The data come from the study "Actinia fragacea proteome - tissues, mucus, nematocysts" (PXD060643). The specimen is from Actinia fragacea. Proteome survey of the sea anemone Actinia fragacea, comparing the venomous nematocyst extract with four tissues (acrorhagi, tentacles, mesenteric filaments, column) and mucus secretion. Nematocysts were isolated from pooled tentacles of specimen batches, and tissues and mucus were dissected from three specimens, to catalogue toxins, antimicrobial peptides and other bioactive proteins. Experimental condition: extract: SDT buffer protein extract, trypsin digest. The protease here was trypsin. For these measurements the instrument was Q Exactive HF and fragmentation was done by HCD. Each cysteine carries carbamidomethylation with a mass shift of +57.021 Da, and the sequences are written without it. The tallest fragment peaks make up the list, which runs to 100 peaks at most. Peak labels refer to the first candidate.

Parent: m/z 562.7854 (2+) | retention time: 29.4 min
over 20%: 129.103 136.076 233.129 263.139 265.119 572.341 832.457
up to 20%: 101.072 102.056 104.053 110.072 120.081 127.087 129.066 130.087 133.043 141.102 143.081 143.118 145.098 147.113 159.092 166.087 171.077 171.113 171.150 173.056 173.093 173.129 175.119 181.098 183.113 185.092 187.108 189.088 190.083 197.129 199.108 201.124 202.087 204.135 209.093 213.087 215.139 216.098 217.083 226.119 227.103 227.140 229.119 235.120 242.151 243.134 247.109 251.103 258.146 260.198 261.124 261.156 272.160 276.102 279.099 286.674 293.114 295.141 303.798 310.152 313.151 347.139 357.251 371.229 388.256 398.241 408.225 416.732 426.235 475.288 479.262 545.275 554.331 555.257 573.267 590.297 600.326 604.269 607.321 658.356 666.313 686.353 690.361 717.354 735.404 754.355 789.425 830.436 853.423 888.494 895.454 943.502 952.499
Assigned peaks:
| m/z | ion |
|---|---|
| 147.113 | y1 |
| 260.198 | y2 |
| 388.256 | y3 |
| 475.288 | y4 |
| 572.341 | y5 |
| 286.674 | y5^2 |
| 735.404 | y6 |
| 832.457 | y7 |
| 416.732 | y7^2 |
| 293.114 | b2 |
| 129.103 | y1-H2O |
| 130.087 | y1-NH3 |
| 371.229 | y3-NH3 |
| 554.331 | y5-H2O |
| 265.119 | a2 |
| 185.092 | int. PS |
| 199.108 | int. EP-CO |
| 209.093 | int. EP-H2O |
| 216.098 | int. SQ |
| 227.103 | int. EP |
| 233.129 | int. PY-CO |
| 242.151 | int. QL |
| 261.124 | int. PY |
| 295.141 | int. PSQ-H2O |
| 313.151 | int. PSQ |
| 426.235 | int. PSQL |
| 573.267 | int. PYPSQ |
| 686.353 | int. PYPSQL |
| 101.072 | immonium Q |
| 102.056 | immonium E |
| 136.076 | immonium Y |
Potential peptides: {"YEPYPSQLK": "99%"}
Chemical formula: C53H77N11O16
Theoretical neutral mass: 1123.5550 Da
Error: +1.1 ppm
Share of listed intensity explained: 63%
Bond coverage: 7 of 8
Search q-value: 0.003
Protein: Band 4.1-like protein 1 (LOC116288924, A0A6P8HGD4)
Residues: 107-115
Observed mass: 1123.556 Da
Cleavage: one end was not made by the enzyme
Stretches of unproven order: Y1-E2